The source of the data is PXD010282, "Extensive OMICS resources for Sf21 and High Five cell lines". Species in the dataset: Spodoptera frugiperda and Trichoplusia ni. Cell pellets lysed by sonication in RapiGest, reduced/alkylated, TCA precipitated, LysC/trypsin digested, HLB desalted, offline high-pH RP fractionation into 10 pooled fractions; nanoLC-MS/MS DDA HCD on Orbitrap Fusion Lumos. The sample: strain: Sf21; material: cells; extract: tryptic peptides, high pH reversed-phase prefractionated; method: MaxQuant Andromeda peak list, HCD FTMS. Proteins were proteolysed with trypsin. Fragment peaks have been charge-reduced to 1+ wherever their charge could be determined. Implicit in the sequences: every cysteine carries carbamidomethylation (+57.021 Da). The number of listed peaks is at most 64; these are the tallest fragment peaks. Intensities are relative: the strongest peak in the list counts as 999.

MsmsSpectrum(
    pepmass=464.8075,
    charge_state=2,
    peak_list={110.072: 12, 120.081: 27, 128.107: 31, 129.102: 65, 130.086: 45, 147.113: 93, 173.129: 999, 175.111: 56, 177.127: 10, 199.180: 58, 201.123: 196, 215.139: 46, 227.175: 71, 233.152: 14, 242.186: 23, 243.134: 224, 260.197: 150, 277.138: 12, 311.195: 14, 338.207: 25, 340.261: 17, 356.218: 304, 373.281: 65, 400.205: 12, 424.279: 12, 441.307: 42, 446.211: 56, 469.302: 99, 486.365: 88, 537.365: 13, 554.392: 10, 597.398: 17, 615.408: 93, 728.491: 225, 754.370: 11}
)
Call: SLLELLLK 0.99
Elemental formula: C44H81N9O12
Precursor mass error: -0.0 ppm
Explained intensity: 90%
Backbone bonds with an ion: 6 of 7
Neutral mass: 927.600 Da
Ion assignments:
mz,ion
147.11,y1
260.20,y2
373.28,y3
486.37,y4
615.41,y5
728.49,y6
201.12,b2
129.10,y1-H2O
130.09,y1-NH3
242.19,y2-H2O
597.40,y5-H2O
173.13,a2
199.18,int. LL-CO
215.14,int. LE-CO
227.18,int. LL
243.13,int. LE
338.21,int. LLE-H2O
340.26,int. LLL
356.22,int. LLE
469.30,int. LLEL